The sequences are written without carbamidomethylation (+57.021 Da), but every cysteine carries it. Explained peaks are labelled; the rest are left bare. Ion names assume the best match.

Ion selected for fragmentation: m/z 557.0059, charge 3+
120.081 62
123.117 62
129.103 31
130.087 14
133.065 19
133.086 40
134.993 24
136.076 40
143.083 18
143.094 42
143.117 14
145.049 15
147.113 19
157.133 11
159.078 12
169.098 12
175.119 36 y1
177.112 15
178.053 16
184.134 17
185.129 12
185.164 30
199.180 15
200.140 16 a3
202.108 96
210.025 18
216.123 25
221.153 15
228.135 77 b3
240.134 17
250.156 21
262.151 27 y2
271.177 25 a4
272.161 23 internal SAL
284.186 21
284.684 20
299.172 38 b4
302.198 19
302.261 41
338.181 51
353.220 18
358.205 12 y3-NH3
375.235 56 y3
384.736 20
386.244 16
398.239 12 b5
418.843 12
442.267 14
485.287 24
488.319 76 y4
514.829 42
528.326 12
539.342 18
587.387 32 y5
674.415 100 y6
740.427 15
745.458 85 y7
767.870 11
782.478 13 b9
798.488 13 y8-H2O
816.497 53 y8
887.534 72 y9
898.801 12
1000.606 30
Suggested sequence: GGLAVSALLAAASVLLSR
Confidence: very high, 99%
Chemical formula: C74H133N21O22
Cleavages seen: 12 of 17
Source protein: Rieske (2Fe-2S) domain-containing protein (Esi_0120_0020, D7FIF7)
Position in protein: 217-234
Observed mass: 1667.996 Da
Order not shown by the fragments: G1-L3, S6-L9

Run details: The material is from Ectocarpus siliculosus. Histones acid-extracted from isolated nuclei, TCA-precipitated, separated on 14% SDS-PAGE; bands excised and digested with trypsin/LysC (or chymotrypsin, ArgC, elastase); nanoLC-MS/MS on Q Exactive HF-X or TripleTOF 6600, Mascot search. Sample details: strain: Ec32; material: histones from isolated nuclei; extract: acid-extracted histones, SDS-PAGE gel band, protease digest. Protease for the digest: trypsin. Instrument used: Q Exactive HF-X. Fragmentation used: HCD.